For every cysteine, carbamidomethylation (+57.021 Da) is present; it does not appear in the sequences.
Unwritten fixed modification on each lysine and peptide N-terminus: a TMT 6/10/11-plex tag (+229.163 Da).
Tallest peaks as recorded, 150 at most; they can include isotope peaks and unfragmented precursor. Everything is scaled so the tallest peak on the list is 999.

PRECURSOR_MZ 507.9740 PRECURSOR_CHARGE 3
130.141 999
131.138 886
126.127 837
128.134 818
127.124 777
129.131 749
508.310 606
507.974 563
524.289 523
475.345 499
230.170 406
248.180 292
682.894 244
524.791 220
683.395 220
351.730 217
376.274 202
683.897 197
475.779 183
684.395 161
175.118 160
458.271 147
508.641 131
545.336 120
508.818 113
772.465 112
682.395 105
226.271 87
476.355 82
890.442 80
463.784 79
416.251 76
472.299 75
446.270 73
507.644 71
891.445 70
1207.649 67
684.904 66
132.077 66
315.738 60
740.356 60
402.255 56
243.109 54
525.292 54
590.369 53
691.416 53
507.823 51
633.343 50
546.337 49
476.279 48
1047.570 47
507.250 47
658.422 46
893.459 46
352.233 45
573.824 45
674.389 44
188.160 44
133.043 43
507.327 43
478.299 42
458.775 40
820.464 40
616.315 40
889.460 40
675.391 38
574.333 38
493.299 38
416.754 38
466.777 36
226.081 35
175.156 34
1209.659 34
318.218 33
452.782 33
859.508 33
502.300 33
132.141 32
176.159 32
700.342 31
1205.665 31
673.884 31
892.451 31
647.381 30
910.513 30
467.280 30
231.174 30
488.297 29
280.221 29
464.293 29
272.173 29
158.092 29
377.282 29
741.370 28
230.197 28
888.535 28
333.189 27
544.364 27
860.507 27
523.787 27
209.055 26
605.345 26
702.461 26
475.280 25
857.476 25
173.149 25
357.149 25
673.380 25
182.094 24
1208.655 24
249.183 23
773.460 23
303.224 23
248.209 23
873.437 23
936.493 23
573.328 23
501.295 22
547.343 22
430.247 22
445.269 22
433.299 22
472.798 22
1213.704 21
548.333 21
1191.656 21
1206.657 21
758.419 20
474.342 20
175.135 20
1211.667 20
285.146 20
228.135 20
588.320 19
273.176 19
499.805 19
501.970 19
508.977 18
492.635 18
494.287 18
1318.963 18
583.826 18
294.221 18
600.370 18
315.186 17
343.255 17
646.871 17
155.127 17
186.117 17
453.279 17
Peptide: KDETN(+0.98)VK
Probability correct: 0.95
Not ruled out: none
Bond coverage: 6 of 6
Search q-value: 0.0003
Taxon: Homo sapiens
Interpreted peaks: 376.274 = y1 | 475.345 = y2 | 590.369 = y3 | 691.416 = y4 | 820.464 = y5 | 294.221 = b1²⁺ | 702.461 = b2 | 351.730 = b2²⁺ | 416.251 = b3²⁺ | 466.777 = b4²⁺ | 1047.570 = b5 | 524.289 = b5²⁺ | 573.824 = b6²⁺ | 674.389 = y4-NH3 | 458.271 = b4-NH3²⁺ | 501.970 = p-H2O³⁺ | 502.300 = p-NH3³⁺ | 507.974 = p³⁺ | 230.170 = cleaved tag | 126.127 = reporter | 127.124 = reporter | 128.134 = reporter | 129.131 = reporter | 130.141 = reporter | 131.138 = reporter | 132.141 = reporter iso1 | 231.174 = cleaved tag iso1 | 352.233 = b2²⁺ iso1 | 416.754 = b3²⁺ iso1 | 458.775 = b4-NH3²⁺ iso1 | 467.280 = b4²⁺ iso1 | 508.310 = p³⁺ iso1 | 508.641 = p³⁺ iso2 | 508.977 = p³⁺ iso3 | 524.791 = b5²⁺ iso1 | 525.292 = b5²⁺ iso2 | 675.391 = y4-NH3 iso1

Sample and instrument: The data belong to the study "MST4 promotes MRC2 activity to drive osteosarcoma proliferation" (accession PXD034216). The sample material stems from Homo sapiens. The enzyme used for digestion was trypsin. MS2 spectra: HCD, acquired on Orbitrap Fusion.